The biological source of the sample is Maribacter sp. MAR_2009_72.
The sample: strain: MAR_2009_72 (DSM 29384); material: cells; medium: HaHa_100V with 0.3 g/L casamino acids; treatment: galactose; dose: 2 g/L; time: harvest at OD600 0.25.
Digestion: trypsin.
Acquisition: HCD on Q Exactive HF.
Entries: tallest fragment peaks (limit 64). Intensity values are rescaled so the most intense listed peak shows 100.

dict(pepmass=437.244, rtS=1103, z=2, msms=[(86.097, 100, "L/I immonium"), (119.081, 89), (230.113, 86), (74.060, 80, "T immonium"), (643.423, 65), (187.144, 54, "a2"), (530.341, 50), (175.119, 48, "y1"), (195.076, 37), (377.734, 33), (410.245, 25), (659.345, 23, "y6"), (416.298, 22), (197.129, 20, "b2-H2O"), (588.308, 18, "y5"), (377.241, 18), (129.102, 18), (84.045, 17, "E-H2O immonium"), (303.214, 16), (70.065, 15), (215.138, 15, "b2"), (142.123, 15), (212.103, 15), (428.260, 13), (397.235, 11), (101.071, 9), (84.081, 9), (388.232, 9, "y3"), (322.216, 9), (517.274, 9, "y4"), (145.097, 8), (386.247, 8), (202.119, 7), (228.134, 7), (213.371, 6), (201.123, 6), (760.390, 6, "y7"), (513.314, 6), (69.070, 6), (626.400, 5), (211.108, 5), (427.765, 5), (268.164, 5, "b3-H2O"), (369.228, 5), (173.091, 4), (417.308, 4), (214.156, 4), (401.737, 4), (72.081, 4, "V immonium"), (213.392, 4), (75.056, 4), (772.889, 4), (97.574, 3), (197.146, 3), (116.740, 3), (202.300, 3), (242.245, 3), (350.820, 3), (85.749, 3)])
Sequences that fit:
1. ITAAEVNR | 0.99
PTMs: none
Chemical formula: C36H64N12O13
Monoisotopic mass: 872.4716 Da
From protein: Elongation factor Ts (tsf, A0ABY0USL9)
Position in protein: 4-11
Observed mass: 872.473 Da